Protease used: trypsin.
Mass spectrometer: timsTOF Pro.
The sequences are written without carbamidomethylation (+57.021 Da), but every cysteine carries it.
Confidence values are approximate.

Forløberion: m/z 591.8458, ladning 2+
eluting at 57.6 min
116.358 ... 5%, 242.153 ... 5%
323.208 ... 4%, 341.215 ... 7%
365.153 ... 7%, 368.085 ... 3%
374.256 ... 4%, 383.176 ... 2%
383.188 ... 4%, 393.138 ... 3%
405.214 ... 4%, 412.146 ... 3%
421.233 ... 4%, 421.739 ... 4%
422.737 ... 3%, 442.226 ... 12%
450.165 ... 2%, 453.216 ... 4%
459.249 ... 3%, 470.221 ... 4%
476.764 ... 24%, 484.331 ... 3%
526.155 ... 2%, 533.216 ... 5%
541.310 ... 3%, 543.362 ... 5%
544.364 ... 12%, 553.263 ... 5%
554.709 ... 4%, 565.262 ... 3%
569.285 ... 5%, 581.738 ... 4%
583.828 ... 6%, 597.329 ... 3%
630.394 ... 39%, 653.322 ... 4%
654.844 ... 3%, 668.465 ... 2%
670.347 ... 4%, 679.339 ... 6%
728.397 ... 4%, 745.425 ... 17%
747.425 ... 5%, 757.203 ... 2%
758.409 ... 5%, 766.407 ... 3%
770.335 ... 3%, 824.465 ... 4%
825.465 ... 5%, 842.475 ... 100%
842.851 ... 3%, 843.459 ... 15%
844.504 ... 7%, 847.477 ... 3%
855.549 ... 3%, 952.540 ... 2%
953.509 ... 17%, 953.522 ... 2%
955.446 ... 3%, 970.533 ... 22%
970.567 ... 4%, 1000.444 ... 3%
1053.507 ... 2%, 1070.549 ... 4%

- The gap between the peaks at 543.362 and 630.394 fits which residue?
  Spacing 87.032 -> serine (S), residue mass 87.032.

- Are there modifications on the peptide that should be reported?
  No modification to report.

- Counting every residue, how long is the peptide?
  11 residues.

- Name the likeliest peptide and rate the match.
  VIQPDSGLVVR (0.99)

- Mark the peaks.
  323.208: b(3)-H2O
341.215: b(3)
421.739: y(8)²⁺
476.764: y(9)-H2O²⁺
543.362: y(5)
630.394: y(6)
679.339: b(7)-H2O
728.397: y(7)-NH3
745.425: y(7)
824.465: y(8)-H2O
842.475: y(8)
953.509: y(9)-NH3
970.533: y(9)

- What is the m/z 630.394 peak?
  m/z 630.394 is labelled y(6), which refers to the last 6 residues (SGLVVR), charge 1+.

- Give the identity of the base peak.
  The ion observed at m/z 842.475 is y(8). It represents the last 8 residues (PDSGLVVR), charge 1+.

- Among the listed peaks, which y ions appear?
  y5, y6, y7, y8 and y9.

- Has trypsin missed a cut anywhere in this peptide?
  Zero missed sites.